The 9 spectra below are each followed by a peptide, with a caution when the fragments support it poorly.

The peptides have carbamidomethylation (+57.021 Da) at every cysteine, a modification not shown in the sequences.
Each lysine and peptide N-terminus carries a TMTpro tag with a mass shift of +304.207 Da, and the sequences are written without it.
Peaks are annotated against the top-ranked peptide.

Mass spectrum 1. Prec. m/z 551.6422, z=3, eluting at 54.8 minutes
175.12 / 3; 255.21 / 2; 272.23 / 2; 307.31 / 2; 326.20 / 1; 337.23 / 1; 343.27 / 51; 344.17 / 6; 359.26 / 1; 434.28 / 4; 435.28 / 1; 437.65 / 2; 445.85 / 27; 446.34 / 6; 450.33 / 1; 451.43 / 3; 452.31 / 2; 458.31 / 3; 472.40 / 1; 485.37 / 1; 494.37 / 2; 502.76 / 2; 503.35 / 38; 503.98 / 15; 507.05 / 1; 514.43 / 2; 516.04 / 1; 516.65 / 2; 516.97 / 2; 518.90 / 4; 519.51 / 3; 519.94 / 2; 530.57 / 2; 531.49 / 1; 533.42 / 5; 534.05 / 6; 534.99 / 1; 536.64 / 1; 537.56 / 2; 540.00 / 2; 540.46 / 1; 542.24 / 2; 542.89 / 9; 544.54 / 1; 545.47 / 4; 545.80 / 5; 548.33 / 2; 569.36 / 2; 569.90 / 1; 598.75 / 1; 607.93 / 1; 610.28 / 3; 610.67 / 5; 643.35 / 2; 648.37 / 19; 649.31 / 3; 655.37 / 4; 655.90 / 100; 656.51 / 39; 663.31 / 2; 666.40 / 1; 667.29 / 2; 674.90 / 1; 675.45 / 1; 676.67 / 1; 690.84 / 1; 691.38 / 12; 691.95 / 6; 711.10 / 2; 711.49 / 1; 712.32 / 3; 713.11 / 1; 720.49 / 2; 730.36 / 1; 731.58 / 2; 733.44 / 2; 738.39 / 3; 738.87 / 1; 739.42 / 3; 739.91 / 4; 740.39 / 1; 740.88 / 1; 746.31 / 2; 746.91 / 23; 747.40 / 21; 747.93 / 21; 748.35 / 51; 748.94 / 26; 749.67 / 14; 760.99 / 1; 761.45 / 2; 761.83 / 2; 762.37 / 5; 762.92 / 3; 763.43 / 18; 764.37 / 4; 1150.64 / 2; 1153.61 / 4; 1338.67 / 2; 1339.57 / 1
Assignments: 175.12 y1 +R; 272.23 y2 +P; 343.27 y3 +A; 458.31 y4 +D; 445.85 y5^2 +K; 503.35 y6^2 +D; 610.67 y8^2 +VD; 434.28 b1 +E; 533.42 b2 +V; 648.37 b3 +D; 763.43 b4 +D; 655.90 b6^2 +KD; 691.38 b7^2 +A; 739.91 b8^2 +P; 545.80 parent-H2O^3; 435.28 b1 isotope; 649.31 b3 isotope; 764.37 b4 isotope
Proposed peptide: EVDDKDAPR (almost certain)

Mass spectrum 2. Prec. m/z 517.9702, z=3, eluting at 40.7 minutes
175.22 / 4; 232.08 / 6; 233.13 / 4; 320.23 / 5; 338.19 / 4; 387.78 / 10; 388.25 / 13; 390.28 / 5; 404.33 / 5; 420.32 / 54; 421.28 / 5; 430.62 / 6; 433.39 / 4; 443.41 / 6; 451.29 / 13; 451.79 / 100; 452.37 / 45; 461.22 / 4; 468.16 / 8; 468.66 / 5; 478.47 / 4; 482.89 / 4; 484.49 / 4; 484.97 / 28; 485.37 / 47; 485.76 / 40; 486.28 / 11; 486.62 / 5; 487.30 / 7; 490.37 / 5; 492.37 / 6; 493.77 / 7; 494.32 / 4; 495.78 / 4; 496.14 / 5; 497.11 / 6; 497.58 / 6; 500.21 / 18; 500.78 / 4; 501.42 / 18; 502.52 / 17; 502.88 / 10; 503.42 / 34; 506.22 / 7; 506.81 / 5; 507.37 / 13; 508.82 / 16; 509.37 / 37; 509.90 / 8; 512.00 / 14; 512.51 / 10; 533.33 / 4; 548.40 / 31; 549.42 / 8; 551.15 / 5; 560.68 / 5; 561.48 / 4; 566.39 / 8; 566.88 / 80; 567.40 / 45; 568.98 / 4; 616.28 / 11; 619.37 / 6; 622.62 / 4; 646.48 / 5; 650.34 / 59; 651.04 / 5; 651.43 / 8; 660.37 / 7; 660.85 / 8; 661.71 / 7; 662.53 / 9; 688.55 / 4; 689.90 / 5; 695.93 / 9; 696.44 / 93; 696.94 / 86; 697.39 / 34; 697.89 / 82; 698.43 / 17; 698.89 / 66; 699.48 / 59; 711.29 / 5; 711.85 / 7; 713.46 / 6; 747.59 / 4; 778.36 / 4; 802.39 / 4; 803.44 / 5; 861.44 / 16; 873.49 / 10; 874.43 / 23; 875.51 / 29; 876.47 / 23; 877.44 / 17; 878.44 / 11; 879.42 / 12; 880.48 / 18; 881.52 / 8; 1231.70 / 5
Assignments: 451.29 y1 +K; 548.40 y2 +P; 451.79 y5^2 +PTR; 566.88 y7^2 +TE; 420.32 b1 +D; 650.34 b3 +TE; 747.59 b4 +P; 502.88 b6^2 +TR; 433.39 y1-H2O; 507.37 y6-H2O^2; 512.00 parent-H2O^3; 421.28 b1 isotope; 549.42 y2 isotope
Proposed peptide: DTEPTRPK (highly likely)

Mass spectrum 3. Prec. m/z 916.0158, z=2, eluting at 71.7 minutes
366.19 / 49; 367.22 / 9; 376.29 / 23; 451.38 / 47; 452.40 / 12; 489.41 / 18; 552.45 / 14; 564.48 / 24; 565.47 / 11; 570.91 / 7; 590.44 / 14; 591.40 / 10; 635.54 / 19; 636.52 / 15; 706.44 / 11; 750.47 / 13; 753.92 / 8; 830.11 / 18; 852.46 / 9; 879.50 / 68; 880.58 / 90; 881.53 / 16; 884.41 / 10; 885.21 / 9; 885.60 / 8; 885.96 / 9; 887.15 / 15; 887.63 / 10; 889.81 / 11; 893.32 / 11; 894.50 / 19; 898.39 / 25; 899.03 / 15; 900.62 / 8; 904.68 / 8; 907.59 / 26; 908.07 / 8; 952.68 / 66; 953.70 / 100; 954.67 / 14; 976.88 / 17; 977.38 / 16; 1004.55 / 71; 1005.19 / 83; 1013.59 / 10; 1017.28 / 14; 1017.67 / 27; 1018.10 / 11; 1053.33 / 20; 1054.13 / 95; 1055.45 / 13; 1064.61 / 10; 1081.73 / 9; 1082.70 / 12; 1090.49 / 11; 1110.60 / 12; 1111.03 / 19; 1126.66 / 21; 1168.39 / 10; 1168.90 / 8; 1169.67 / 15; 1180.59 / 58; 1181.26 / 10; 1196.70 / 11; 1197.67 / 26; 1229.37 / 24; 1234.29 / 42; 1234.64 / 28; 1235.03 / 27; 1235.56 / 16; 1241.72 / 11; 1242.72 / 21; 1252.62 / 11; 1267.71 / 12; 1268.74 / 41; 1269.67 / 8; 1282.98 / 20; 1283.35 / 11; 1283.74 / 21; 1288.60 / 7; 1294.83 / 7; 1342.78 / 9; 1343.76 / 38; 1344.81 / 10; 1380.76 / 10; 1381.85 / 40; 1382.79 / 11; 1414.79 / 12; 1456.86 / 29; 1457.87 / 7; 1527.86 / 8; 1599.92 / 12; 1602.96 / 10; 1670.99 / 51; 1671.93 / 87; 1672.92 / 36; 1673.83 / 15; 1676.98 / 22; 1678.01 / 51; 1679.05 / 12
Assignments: 451.38 y1 +K; 564.48 y2 +L; 635.54 y3 +A; 952.68 y6 +PGY; 1081.73 y7 +E; 1241.72 y8 +C; 1342.78 y9 +T; 376.29 b1 +A; 489.41 b2 +L; 590.44 b3 +T; 750.47 b4 +C; 879.50 b5 +E; 1196.70 b8 +PGY; 1267.71 b9 +A; 1380.76 b10 +L; 1064.61 y7-NH3; 452.40 y1 isotope; 565.47 y2 isotope
Proposed peptide: ALTCEPGYALK (highly likely)

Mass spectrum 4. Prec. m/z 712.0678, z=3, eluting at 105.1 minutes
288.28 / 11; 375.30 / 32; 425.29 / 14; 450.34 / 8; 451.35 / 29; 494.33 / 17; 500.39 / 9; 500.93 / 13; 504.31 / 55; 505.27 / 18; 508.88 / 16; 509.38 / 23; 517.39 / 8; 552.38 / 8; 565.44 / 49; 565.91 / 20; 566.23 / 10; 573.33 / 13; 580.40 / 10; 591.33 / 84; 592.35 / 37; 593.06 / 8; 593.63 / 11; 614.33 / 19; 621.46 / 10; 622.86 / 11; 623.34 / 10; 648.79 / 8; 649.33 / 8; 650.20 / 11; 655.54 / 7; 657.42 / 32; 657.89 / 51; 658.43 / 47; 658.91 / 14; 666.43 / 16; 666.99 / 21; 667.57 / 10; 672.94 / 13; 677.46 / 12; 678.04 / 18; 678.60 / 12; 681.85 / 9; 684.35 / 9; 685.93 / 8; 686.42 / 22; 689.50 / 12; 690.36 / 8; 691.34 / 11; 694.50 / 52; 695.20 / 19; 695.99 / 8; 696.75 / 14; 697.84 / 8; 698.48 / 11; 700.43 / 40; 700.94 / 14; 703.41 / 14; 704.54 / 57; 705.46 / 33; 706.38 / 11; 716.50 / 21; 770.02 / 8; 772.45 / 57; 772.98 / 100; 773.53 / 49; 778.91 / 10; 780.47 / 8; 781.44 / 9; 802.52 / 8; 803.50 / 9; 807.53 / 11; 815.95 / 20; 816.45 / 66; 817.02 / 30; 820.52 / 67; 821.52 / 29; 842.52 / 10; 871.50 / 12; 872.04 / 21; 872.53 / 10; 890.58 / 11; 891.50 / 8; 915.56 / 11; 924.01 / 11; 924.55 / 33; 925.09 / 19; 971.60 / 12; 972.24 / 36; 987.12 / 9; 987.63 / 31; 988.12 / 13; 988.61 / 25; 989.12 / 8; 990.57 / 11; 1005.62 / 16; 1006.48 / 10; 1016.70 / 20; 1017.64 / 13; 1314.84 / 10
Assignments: 288.28 y2 +LR; 375.30 y3 +S; 504.31 y4 +E; 591.33 y5 +S; 704.54 y6 +L; 803.50 y7 +V; 890.58 y8 +S; 1005.62 y9 +D; 1314.84 y12 +PVL; 657.89 y12^2; 517.39 b2 +VL; 820.52 b5 +DST; 1016.70 b7 +PV; 565.44 b8^2 +L; 622.86 b9^2 +D; 666.43 b10^2 +S; 772.45 b12^2 +VL; 816.45 b13^2 +S; 924.01 b15^2 +ES; 573.33 y5-H2O; 686.42 y6-H2O; 648.79 y12-H2O^2; 802.52 b5-H2O; 505.27 y4 isotope; 592.35 y5 isotope; 705.46 y6 isotope; 821.52 b5 isotope; 891.50 y8 isotope; 1006.48 y9 isotope; 1017.64 b7 isotope
Proposed peptide: VLDSTPVLDSVLSESLR (almost certain)

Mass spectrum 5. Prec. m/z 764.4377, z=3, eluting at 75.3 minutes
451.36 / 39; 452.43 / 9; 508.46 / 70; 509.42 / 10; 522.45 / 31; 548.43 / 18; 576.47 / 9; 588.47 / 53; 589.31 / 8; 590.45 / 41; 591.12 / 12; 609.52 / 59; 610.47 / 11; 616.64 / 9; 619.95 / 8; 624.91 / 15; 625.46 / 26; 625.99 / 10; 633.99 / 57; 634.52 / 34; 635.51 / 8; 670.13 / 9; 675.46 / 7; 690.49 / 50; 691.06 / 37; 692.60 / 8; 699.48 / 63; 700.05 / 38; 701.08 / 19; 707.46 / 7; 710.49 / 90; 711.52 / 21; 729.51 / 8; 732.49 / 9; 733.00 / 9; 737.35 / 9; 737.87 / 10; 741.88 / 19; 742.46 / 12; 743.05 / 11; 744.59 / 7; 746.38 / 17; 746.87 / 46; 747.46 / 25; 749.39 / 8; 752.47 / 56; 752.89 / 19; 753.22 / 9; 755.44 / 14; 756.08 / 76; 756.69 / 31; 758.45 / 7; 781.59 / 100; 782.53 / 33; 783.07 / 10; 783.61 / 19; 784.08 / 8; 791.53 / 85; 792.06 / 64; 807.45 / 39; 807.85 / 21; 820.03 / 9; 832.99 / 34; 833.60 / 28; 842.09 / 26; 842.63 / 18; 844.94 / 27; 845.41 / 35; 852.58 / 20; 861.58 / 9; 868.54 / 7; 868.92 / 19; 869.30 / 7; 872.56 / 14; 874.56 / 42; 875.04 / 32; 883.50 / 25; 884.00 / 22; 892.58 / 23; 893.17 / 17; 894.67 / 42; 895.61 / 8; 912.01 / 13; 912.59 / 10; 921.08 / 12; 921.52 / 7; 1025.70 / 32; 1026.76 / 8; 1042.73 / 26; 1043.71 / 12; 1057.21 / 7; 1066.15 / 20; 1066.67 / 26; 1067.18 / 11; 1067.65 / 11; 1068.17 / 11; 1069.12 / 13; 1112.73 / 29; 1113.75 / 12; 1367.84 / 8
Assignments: 451.36 y1 +K; 508.46 y2 +G; 609.52 y3 +T; 710.49 y4 +T; 781.59 y5 +A; 894.67 y6 +I; 1025.70 y7 +M; 1112.73 y8 +S; 852.58 y14^2; 588.47 b3 +GLI; 1042.73 b8; 590.45 b9^2 +H; 633.99 b10^2 +S; 699.48 b11^2 +M; 756.08 b12^2 +I; 791.53 b13^2 +A; 842.09 b14^2 +T; 892.58 b15^2 +T; 921.08 b16^2 +G; 758.45 parent-H2O^3; 452.43 y1 isotope; 509.42 y2 isotope; 589.31 b3 isotope; 610.47 y3 isotope; 711.52 y4 isotope; 782.53 y5 isotope; 895.61 y6 isotope; 1026.76 y7 isotope; 1043.71 b8 isotope; 1113.75 y8 isotope
Proposed peptide: GLIPAGTQHSMIATTGK (almost certain)

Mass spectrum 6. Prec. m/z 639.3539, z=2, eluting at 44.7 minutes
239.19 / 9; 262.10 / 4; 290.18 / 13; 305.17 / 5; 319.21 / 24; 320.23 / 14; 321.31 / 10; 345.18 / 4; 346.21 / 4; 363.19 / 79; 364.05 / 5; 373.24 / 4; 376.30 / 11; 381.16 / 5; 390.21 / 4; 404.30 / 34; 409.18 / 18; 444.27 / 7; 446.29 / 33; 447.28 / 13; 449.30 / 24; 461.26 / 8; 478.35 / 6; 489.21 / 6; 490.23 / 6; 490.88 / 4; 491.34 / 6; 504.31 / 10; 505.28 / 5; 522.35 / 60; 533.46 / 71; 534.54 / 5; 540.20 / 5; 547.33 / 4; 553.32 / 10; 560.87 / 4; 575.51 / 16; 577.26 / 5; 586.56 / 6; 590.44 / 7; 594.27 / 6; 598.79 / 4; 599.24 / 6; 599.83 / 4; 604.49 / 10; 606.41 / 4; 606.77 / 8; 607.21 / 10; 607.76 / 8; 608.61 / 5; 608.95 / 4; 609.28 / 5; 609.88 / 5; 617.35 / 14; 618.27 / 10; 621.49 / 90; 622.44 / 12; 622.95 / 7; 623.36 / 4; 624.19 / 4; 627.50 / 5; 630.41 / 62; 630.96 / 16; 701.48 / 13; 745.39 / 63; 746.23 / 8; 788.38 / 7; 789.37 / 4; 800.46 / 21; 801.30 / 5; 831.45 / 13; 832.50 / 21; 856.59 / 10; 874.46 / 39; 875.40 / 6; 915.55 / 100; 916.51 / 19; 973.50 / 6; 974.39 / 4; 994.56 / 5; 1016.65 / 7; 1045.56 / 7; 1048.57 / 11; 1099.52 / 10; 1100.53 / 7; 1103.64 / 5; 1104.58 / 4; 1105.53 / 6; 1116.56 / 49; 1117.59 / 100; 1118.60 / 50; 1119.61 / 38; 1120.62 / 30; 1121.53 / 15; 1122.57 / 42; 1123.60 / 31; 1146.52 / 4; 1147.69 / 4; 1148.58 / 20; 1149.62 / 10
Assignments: 262.10 y2 +SR; 363.19 y3 +T; 577.26 y5 +VD; 745.39 y7 +PA; 373.24 y7^2; 874.46 y8 +E; 404.30 b1 +V; 533.46 b2 +E; 701.48 b4 +PA; 800.46 b5 +V; 915.55 b6 +D; 1016.65 b7 +T; 1103.64 b8 +S; 345.18 y3-H2O; 346.21 y3-NH3; 461.26 y4-NH3; 376.30 a1; 364.05 y3 isotope; 534.54 b2 isotope; 746.23 y7 isotope; 801.30 b5 isotope; 875.40 y8 isotope; 916.51 b6 isotope; 1104.58 b8 isotope
Proposed peptide: VEPAVDTSR (almost certain)

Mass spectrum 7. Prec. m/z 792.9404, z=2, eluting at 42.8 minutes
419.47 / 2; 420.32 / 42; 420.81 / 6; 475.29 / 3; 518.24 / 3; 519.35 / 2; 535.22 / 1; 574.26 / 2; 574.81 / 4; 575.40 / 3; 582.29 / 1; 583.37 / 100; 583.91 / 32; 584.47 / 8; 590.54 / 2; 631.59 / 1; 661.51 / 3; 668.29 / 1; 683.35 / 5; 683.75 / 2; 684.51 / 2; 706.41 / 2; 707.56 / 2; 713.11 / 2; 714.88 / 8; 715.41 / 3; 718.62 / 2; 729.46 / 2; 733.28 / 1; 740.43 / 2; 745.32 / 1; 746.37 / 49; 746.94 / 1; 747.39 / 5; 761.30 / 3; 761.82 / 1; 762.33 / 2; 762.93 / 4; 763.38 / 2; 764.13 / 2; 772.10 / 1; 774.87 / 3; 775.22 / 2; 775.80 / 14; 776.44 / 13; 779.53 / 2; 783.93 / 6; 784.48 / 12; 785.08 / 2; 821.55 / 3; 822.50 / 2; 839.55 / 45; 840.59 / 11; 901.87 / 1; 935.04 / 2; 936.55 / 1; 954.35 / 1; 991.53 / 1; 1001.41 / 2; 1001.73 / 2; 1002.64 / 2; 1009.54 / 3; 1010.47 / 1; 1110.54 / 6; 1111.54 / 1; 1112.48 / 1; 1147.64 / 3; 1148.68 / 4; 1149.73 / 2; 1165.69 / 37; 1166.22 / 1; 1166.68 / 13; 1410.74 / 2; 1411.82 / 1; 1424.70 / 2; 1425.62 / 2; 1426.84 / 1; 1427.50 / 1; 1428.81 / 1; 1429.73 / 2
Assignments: 839.55 y7; 1165.69 y10 +PND; 583.37 y10^2; 420.32 b1 +D; 746.37 b4 +PND; 1410.74 b10; 821.55 y7-H2O; 1147.64 y10-H2O; 1148.68 y10-NH3; 783.93 parent-H2O^2; 840.59 y7 isotope; 1149.73 y10-NH3 isotope; 1411.82 b10 isotope
Proposed peptide: DPNDVRPIQAR (almost certain)

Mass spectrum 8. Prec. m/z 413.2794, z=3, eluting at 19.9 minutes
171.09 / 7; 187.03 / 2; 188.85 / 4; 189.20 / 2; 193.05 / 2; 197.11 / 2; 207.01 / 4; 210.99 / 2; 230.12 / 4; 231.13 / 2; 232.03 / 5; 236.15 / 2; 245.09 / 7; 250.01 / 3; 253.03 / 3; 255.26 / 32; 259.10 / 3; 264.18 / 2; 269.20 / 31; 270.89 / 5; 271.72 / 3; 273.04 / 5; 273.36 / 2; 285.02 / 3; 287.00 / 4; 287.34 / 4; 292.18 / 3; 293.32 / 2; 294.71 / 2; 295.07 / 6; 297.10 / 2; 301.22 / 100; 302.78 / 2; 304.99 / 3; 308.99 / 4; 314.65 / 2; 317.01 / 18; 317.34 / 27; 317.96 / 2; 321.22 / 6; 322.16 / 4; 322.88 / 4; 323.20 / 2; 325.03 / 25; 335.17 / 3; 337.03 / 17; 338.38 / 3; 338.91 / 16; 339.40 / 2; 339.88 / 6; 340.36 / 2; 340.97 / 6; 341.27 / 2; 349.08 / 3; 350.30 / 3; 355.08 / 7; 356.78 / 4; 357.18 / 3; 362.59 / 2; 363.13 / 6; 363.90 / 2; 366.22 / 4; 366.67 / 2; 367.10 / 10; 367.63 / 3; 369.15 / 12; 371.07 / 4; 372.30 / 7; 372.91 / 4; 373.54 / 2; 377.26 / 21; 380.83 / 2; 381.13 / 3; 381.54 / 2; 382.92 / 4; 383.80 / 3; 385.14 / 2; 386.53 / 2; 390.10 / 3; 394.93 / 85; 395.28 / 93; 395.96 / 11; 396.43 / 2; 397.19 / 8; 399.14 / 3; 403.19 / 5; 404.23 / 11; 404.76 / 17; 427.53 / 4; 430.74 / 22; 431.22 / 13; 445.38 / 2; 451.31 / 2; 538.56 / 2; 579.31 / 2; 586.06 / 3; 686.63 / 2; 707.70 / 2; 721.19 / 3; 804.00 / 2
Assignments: none
Proposed peptide: none found

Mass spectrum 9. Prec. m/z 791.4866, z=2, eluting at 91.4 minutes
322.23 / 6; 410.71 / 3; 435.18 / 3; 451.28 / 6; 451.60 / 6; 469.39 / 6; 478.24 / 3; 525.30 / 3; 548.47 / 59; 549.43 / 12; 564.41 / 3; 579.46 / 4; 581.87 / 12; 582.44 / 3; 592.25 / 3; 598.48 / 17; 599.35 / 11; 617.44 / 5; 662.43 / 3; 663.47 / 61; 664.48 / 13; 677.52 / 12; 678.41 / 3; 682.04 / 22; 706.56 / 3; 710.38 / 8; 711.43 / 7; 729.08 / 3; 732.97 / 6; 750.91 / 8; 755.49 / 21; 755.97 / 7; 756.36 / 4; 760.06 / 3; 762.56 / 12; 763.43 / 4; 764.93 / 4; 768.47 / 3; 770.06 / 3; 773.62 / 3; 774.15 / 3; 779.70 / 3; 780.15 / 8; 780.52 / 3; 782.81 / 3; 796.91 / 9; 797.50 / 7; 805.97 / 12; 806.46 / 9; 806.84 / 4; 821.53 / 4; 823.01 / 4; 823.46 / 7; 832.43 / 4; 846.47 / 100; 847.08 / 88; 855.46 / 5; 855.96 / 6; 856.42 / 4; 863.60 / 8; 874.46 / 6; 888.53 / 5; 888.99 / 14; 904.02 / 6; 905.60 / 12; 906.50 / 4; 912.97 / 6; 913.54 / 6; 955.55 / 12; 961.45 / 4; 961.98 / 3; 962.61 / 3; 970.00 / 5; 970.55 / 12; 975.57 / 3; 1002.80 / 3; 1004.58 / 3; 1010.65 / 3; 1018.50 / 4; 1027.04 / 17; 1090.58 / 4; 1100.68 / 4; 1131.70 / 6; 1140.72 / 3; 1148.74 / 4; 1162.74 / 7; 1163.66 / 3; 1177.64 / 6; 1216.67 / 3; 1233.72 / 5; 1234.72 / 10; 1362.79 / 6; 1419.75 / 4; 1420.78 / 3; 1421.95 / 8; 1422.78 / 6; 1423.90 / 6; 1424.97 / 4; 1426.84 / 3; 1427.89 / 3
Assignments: 451.28 y1 +K; 564.41 y2 +L; 1148.74 y8; 1018.50 b7; 762.56 a5; 677.52 y3 or b4; 905.60 y5 or b6
Proposed peptide: EGSVLDILK (about even)

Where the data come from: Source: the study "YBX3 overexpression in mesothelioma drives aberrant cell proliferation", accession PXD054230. The sample is from Homo sapiens. Sample details: material: cultured cells; extract: OOPS interface (RNA-bound proteins); mixed conditions: mesothelioma patient-derived cell lines 7T, 8T, 13T and healthy primary control cells. The enzyme used for digestion was trypsin. Fragmentation by CID; spectra measured on Orbitrap Fusion Lumos. The fragment scans are low resolution (about ±0.5 m/z).